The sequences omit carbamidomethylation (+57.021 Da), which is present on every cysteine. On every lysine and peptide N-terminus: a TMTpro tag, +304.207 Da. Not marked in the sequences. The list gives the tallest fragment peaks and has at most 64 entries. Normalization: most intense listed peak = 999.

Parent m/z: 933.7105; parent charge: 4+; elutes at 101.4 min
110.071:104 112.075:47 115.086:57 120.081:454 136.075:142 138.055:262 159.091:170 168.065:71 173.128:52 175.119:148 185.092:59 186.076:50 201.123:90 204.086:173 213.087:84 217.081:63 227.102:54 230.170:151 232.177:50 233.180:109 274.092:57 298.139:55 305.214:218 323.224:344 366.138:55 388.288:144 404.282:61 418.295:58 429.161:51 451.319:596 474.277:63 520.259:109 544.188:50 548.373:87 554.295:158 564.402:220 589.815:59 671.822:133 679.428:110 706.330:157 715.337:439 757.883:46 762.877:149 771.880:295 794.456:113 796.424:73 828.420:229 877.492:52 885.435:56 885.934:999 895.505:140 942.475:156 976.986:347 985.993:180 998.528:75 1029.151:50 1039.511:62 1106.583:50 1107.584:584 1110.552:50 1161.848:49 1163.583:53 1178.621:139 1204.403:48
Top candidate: YRGDQDATMSILDISMM(ox)TGFAPDTDDLK (confidence 0.50); YRGDQDATMSILDISM(ox)MTGFAPDTDDLK (confidence 0.40)
These differ only in where the modification sits.
Protein: Complement C3 (C3, P01024)
Species: Homo sapiens
Annotation, assuming the first: 885.934 b_13²⁺; 451.319 y_1; 1107.584 y_7; 120.081 imm. F; 715.337 b_10²⁺; 976.986 b_15-H2O²⁺; 771.880 b_11²⁺; 828.420 b_12²⁺; 564.402 y_2; 305.214 intact tag; 985.993 b_15²⁺; 554.295 y_7²⁺; 706.330 b_10-H2O²⁺; 942.475 b_14²⁺; 762.877 b_11-H2O²⁺; 136.075 imm. Y; 895.505 y_5; 1178.621 y_8; 671.822 b_9²⁺; 794.456 y_4; 679.428 y_3; 520.259 b_6²⁺; 201.123 int. SI; 213.087 int. PD; 796.424 b_4; 217.081 int. DT; 1039.511 b_6; 185.092 int. PD-CO; 589.815 y_8²⁺; 173.128 int. SI-CO; 877.492 y_5-H2O; 429.161 int. PDTD; 544.188 int. PDTDD; 1110.552 b_7

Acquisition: The specimen is from Homo sapiens. The peptides result from digestion with trypsin. Fragmentation by HCD; spectra measured on Orbitrap Exploris 480.